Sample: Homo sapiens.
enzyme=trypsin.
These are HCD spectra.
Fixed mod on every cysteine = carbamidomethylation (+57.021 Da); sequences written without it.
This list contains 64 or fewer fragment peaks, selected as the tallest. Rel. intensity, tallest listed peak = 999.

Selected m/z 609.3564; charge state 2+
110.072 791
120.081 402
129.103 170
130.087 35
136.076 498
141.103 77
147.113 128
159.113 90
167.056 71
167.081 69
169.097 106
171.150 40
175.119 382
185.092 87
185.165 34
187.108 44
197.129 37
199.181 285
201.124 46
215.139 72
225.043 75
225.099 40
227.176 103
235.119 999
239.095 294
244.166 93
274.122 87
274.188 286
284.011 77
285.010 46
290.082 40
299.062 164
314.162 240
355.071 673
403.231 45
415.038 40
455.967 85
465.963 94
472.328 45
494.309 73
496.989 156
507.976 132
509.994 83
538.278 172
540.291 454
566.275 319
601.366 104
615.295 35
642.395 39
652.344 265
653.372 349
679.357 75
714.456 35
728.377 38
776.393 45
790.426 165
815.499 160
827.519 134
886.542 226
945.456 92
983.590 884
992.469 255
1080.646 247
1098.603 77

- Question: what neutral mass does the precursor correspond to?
  Neutral mass = 2 × (m/z − 1.00728) = 1216.698 Da.

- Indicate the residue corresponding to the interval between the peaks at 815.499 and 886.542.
  It works out to 71.043, which fits alanine (A) (residue mass 71.037).

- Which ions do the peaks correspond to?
    110.072 imm(H)
  175.119 y1
  235.119 b2
  314.162 b3-H2O
  472.328 y4
  601.366 y5
  714.456 y6
  728.377 b7-H2O
  815.499 y7
  886.542 y8
  983.590 y9
  1080.646 y10

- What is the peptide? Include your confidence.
  1) HPPATLEAIIR 99%

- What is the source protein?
  Lysine-specific demethylase 5C (KDM5C, P41229), residues 997 to 1007; number of other genes with the same peptide: 1.

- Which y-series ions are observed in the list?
  y1, y4, y5, y6, y7, y8, y9 and y10.

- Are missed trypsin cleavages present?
  Count: 0.

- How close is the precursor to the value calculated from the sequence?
  Computed m/z 609.3537, giving +4.5 ppm error.